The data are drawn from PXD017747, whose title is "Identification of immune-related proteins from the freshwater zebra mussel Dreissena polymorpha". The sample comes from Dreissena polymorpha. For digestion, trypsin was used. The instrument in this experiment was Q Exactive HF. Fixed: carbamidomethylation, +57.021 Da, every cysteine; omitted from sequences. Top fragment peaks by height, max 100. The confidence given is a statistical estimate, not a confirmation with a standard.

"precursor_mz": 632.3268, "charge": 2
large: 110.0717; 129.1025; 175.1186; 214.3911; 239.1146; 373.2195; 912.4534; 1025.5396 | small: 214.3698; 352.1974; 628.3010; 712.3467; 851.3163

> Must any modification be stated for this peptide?
Nope.

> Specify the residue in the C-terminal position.
R (arginine).

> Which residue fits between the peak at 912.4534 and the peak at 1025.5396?
The interval measures 113.0862 and matches leucine or isoleucine (L/I), residue mass 113.0841.

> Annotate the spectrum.
y1: 175.1186
y3: 373.2195
y6: 712.3467
y8: 912.4534
y9: 1025.5396
b2: 239.1146
b3: 352.1974
imm H: 110.0717

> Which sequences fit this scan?
THLSLSHDPTR - very high

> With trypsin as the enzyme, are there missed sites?
There are none.

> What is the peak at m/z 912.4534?
The signal at m/z 912.4534 corresponds to y8, namely the last 8 residues (SLSHDPTR), charge 1+.

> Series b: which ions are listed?
b2 and b3.

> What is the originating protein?
C-1-tetrahydrofolate synthase, cytoplasmic (DPMN_089028, A0A9D4KVM2), residues 788 to 798.